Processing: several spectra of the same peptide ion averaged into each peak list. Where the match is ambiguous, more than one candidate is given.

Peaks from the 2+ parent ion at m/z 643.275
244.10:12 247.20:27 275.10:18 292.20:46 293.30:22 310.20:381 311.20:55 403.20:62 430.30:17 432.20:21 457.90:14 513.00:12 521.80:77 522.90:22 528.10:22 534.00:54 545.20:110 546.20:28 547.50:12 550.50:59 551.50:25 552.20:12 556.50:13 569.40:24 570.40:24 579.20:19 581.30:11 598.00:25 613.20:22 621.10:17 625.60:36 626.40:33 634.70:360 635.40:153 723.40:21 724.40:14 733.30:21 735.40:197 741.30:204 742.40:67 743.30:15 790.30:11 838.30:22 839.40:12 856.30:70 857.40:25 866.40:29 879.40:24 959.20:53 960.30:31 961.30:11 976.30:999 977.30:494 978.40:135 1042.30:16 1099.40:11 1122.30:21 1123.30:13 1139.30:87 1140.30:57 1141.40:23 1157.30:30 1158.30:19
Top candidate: WGWDC(+57.02)RDYK (high)
Mods: carbamidomethylation on C5 | Molecular formula: C58H76N16O16S | Monoisotopic mass: 1284.5346 Da | Protein match: Vitellogenin-2 (VTG2, P02845) | Location: 1444-1452 | Organism: Gallus gallus
Fragment ions:
| m/z | ion |
|---|---|
| 244.10 | b2 |
| 292.20 | y2-18 |
| 310.20 | y2 |
| 521.80 | y7^2 |
| 545.20 | b4 |
| 546.20 | b4 M+1 |
| 634.70 | precursor-18^2 |
| 723.40 | y5-18 |
| 741.30 | y5 |
| 742.40 | y5 M+1 |
| 838.30 | y6-18 |
| 839.40 | y6-18 M+1 |
| 856.30 | y6 |
| 857.40 | y6 M+1 |
| 976.30 | b7 |
| 977.30 | b7 M+1 |
| 1122.30 | b8-17 |
| 1123.30 | b8-17 M+1 |
| 1139.30 | b8 |
| 1140.30 | b8 M+1 |

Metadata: Species: Gallus gallus. Fragmentation = CID. Fragments were measured at unit resolution, so match them within 0.5 m/z.